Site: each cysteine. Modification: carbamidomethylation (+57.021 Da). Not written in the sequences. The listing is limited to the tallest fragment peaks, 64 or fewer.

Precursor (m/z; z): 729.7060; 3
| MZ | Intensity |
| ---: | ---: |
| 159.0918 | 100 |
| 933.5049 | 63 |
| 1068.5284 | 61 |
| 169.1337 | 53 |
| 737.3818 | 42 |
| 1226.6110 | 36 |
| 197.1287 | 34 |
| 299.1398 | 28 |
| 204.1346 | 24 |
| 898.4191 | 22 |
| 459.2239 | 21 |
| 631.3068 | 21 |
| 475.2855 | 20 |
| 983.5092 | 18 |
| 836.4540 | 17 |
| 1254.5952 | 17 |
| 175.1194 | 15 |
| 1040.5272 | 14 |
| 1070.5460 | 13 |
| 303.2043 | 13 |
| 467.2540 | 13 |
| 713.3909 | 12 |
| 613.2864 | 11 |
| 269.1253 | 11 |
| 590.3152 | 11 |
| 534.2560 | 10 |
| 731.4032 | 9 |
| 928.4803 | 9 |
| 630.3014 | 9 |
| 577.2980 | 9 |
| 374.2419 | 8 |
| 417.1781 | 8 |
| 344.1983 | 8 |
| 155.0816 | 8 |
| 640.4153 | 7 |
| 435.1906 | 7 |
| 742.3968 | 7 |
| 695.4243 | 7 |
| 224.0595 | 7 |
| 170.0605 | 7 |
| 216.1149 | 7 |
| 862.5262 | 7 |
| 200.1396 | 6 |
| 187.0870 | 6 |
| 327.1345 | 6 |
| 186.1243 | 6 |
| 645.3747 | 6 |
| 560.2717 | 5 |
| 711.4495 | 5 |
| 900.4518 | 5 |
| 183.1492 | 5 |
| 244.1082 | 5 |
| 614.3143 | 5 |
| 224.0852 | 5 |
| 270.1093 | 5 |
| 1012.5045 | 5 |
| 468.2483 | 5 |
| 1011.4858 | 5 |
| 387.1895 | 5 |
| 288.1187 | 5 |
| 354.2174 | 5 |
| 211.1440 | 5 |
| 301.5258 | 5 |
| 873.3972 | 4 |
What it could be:
- YYFRPGNIGWPVFDTAVGK	0.99
Modifications: none | Theoretical neutral mass: 2186.0949 Da | Error: +0.6 ppm | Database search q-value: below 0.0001 | Residues whose order the peaks leave open: F3-R4, P5-N7, G18-K19
Identified fragments: {"155.0816": "internal PG", "159.0918": "W immonium", "169.1337": "internal PV-CO", "186.1243": "y2-H2O", "197.1287": "internal PV", "204.1346": "y2", "216.1149": "internal GW-CO", "244.1082": "internal GW", "269.1253": "internal PGN", "270.1093": "internal DTA-H2O", "288.1187": "internal DTA", "299.1398": "a2", "303.2043": "y3", "327.1345": "b2", "344.1983": "internal PVF", "374.2419": "y4", "387.1895": "internal DTAV", "435.1906": "internal FDTA", "459.2239": "internal PVFD", "467.2540": "y9^2", "475.2855": "y5", "560.2717": "internal PVFDT", "590.3152": "y6", "613.2864": "b4-NH3", "630.3014": "b4", "631.3068": "internal PVFDTA", "737.3818": "y7", "836.4540": "y8", "898.4191": "b7", "933.5049": "y9", "983.5092": "a8", "1011.4858": "b8", "1012.5045": "y18^2", "1040.5272": "a9", "1068.5284": "b9", "1226.6110": "a10", "1254.5952": "b10"}

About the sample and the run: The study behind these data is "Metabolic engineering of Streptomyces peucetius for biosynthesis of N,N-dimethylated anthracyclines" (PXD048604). The specimen is from Streptomyces peucetius subsp. caesius. The peptides result from digestion with trypsin. These are HCD spectra acquired on Q Exactive HF.